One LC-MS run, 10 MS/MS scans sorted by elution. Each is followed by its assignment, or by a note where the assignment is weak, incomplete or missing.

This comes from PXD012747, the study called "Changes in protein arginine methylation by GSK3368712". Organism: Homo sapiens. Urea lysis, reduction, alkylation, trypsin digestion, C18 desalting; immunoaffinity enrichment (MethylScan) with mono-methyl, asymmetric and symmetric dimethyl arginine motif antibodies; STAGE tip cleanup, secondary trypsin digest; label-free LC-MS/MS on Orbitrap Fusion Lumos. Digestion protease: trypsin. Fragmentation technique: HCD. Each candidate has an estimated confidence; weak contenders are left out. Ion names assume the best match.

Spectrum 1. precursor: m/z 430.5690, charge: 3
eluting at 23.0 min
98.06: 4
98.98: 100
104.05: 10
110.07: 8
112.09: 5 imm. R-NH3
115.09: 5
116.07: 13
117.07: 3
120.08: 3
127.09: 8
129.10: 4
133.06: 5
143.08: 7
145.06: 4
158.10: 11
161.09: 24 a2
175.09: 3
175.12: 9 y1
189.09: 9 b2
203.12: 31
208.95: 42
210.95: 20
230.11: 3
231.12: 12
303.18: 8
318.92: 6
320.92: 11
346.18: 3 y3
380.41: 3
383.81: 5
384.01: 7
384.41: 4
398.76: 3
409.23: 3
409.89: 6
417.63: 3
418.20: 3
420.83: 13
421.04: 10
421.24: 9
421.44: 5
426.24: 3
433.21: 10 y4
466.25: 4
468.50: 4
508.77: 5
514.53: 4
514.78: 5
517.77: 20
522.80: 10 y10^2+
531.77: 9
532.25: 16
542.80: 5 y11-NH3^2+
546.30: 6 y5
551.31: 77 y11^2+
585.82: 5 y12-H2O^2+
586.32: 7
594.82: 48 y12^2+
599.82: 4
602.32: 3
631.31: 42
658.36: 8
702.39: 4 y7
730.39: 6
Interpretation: TSGGTR(+28.03)GVLSGNR (0.85)
Calculated mass: 1288.6848 Da; Bonds covered: 8 of 12; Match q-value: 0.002; Taxon: Homo sapiens; Order not fixed by the main ion series: G4-R6, G7-V8, G11-N12

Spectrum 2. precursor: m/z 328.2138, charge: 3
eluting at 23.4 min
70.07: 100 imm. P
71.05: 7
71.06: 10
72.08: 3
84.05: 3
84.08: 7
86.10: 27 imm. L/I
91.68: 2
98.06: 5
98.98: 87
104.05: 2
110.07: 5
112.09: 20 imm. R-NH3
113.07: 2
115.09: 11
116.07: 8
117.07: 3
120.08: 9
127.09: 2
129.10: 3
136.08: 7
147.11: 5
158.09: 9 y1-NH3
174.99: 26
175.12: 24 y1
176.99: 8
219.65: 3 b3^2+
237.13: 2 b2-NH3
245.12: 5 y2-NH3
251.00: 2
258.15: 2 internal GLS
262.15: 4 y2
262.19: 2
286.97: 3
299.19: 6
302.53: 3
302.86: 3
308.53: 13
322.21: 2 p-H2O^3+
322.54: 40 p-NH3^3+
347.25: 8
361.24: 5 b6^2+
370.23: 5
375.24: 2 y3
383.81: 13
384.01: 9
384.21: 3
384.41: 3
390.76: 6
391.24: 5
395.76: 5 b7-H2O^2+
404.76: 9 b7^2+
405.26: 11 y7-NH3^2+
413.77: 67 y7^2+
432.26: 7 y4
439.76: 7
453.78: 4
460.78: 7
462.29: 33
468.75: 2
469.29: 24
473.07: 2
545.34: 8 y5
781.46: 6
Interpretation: RPR(+28.03)LGLSR (0.80); alternatively R(+28.03)PRLGLSR (0.10)
Taxon: Homo sapiens

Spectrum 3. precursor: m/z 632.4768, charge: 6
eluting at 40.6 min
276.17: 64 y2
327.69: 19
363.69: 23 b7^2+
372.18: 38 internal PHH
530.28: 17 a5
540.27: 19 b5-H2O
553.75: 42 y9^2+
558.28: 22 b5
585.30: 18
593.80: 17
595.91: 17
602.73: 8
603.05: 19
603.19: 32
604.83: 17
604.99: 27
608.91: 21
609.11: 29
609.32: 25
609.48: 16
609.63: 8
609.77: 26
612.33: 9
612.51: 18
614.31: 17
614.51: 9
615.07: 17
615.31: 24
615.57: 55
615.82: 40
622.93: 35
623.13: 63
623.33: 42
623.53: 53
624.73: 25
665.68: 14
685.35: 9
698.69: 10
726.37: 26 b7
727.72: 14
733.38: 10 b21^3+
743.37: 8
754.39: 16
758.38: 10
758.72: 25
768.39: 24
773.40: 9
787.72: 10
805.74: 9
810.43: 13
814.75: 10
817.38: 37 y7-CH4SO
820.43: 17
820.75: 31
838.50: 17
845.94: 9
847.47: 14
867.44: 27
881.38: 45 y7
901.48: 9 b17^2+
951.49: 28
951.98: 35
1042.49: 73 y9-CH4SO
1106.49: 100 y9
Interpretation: VSPHHPAPTPNPR(+28.03)ASLNHSTAFNPQPQSQM(+15.99)QDTR (0.30)

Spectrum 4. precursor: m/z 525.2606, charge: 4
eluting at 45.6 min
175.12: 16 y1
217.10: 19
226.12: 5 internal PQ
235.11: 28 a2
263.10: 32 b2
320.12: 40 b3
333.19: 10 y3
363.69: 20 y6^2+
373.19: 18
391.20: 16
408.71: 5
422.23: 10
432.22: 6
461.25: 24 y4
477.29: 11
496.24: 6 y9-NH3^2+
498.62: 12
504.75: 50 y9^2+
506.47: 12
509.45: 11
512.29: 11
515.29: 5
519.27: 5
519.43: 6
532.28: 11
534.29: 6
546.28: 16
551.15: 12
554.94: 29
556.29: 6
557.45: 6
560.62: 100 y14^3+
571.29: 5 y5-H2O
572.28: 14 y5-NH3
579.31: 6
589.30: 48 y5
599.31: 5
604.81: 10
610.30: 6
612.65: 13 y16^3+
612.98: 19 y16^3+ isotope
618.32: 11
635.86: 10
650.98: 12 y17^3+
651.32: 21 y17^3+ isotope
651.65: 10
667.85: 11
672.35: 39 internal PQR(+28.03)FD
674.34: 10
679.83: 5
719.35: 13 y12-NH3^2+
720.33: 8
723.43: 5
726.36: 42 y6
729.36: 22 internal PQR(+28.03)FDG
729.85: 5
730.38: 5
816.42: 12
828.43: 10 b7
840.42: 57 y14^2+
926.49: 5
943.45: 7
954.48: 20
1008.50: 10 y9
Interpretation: FDGVPQR(+28.03)FDGPQHQQASR (0.85)
Calculated mass: 2097.0140 Da; Bonds covered: 11 of 17; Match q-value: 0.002; Taxon: Homo sapiens; Order not fixed by the main ion series: P5-R7, F8-D9, G10-Q12, A16-S17

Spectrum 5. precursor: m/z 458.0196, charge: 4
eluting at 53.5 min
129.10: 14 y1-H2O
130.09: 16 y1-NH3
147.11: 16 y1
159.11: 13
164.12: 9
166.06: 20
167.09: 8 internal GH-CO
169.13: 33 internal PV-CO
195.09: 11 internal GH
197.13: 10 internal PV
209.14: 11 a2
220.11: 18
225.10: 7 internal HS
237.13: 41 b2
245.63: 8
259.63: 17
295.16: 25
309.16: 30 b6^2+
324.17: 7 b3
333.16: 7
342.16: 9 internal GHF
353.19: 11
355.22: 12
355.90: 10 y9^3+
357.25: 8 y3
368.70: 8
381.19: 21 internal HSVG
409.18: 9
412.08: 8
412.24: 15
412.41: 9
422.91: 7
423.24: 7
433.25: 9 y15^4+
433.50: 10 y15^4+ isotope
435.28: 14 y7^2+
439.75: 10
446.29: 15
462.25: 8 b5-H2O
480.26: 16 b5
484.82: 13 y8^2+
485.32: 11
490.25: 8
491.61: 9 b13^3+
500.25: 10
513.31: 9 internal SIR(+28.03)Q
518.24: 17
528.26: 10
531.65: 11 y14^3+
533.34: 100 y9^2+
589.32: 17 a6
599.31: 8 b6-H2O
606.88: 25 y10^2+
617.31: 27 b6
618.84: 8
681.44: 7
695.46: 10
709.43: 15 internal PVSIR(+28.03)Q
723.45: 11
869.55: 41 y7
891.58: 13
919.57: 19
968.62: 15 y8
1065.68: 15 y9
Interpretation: VHSVGHFPVSIR(+28.03)QPLK (0.85)
Calculated mass: 1828.0472 Da; Bonds covered: 10 of 15; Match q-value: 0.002; Taxon: Homo sapiens; Order not fixed by the main ion series: V4-G5, S10-Q13, P14-L15

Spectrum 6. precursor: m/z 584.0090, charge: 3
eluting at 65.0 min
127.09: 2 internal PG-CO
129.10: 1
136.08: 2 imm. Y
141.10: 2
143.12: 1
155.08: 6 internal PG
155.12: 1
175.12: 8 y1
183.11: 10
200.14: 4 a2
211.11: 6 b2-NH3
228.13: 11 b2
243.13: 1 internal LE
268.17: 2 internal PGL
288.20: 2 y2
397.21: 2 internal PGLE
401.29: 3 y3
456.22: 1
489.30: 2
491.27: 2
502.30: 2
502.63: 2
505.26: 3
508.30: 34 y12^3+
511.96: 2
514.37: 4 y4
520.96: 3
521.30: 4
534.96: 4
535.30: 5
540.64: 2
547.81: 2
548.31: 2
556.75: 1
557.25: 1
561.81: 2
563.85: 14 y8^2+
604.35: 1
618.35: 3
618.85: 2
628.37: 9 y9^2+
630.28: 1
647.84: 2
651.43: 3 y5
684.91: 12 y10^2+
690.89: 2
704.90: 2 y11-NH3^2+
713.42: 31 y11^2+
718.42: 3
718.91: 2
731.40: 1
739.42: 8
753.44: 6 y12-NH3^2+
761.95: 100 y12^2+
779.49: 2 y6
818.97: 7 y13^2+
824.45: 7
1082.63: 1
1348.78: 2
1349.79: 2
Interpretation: INPGLEYR(+28.03)QHLLLR (0.90)
Calculated mass: 1749.0050 Da; Bonds covered: 12 of 13; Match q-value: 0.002; Taxon: Homo sapiens; Order not fixed by the main ion series: Y7-R8

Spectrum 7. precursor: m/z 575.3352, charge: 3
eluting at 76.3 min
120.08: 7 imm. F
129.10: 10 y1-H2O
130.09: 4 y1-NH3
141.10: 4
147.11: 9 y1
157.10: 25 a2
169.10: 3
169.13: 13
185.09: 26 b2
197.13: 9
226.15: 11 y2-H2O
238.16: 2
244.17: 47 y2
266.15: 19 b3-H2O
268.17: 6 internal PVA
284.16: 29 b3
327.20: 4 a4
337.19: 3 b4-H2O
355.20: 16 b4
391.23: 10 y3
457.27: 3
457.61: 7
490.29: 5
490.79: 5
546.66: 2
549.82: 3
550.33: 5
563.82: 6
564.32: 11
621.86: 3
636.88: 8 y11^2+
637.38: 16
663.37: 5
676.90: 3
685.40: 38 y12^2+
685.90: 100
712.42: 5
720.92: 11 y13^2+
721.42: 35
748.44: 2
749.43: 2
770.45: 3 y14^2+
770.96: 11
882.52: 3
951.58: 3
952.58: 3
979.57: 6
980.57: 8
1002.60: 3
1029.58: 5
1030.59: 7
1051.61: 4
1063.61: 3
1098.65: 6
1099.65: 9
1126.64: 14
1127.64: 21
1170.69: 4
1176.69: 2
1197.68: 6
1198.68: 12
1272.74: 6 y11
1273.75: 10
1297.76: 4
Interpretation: SPVAPPLGPR(+28.03)YAVFPK (0.35)

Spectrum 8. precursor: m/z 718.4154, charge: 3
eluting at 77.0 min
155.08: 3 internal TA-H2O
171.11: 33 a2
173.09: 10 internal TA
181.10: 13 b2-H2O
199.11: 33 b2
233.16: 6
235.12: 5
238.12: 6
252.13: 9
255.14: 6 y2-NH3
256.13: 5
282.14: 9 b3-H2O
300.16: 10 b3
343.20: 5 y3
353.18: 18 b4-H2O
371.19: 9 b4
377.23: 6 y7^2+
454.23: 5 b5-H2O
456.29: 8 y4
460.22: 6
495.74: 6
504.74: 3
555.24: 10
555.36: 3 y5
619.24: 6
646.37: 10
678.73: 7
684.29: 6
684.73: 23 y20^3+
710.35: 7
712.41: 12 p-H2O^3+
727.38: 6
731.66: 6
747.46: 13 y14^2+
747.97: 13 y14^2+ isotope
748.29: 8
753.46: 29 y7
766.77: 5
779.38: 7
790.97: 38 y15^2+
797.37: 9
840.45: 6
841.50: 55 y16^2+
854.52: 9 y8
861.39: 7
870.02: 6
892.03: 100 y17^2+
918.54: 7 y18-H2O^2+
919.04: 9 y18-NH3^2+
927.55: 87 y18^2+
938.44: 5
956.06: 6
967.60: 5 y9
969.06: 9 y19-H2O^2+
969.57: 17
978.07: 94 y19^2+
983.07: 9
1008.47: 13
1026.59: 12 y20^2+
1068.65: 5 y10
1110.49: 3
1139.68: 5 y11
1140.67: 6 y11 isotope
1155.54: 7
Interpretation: TPTATTSGIR(+28.03)ATLTPTVLAPR (0.85)
Calculated mass: 2152.2216 Da; Bonds covered: 15 of 20; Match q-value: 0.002; Taxon: Homo sapiens; Order not fixed by the main ion series: G8-R10, P15-T16, A19-R21

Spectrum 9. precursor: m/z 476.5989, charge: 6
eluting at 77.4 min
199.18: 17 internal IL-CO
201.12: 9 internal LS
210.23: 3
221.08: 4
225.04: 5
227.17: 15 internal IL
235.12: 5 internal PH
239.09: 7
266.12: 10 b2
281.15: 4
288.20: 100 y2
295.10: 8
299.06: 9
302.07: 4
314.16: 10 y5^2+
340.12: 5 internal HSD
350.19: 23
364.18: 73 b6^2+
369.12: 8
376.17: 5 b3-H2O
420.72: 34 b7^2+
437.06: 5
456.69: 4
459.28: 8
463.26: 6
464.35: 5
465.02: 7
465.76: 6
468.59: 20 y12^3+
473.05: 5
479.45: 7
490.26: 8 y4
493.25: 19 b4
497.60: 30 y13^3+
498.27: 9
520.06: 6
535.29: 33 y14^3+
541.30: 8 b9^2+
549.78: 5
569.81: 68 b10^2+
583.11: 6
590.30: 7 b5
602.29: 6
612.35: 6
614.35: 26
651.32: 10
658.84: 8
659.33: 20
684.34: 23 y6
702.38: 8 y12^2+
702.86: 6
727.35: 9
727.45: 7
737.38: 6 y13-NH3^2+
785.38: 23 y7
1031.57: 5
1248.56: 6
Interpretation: HQQVPHILQGLLSPR(+28.03)HSLTGHSDIR (0.80)

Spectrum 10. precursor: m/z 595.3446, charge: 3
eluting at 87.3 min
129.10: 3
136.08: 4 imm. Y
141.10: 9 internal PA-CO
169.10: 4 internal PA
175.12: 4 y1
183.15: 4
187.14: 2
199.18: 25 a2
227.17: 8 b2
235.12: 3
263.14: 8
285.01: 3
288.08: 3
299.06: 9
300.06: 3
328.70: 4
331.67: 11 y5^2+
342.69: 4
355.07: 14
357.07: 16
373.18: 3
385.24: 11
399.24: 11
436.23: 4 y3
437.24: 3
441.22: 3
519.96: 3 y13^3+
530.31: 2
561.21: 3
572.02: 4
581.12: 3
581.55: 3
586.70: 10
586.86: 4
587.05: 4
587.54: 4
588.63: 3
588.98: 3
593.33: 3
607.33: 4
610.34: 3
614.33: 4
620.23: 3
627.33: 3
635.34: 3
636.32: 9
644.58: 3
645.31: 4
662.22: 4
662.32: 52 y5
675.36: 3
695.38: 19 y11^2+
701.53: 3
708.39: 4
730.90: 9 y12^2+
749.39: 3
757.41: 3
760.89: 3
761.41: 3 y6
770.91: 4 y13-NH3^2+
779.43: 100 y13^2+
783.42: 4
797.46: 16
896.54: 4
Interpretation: LLPAPR(+28.03)AYLVPENFR (0.85)
Calculated mass: 1783.0145 Da; Bonds covered: 7 of 14; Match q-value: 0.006; Taxon: Homo sapiens; Order not fixed by the main ion series: P5-L9, P11-E12, N13-F14